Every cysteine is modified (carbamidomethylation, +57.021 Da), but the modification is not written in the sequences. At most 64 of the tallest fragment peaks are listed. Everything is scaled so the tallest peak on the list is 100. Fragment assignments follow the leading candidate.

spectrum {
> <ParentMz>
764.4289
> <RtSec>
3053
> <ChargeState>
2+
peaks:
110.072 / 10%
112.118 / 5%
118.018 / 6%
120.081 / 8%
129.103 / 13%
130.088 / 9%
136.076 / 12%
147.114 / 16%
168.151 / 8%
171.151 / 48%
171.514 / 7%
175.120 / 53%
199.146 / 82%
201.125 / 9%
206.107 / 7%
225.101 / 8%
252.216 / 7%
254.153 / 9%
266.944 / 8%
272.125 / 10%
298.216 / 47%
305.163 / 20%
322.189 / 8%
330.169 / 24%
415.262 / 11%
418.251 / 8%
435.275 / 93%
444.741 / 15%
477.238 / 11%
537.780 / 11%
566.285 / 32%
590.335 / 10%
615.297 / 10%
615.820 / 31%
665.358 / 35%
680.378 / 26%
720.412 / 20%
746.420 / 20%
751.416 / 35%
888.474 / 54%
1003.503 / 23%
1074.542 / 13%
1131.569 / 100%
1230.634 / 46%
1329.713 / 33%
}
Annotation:
175.120: y1+
435.275: y3+
680.378: y6+
751.416: y7+
888.474: y8+
444.741: y8++
1003.503: y9+
1074.542: y10+
537.780: y10++
1131.569: y11+
566.285: y11++
1230.634: y12+
615.820: y12++
1329.713: y13+
665.358: y13++
199.146: b2+
298.216: b3+
418.251: y3-NH3+
171.151: a2+
110.072: immonium H
120.081: immonium F
Candidates:
- VVVVGAN[+0.9840]HAGTSFIR (prob. 99%)
Formula: C68H110N20O20
Monoisotopic mass: 1526.8205 Da
Mass error: +14.9 ppm
Bond coverage: 10 of 14
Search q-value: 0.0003
Neutral mass: 1526.843 Da

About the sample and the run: Proteolysis was carried out with trypsin. MS instrument: Orbitrap Fusion Lumos | fragmentation: HCD.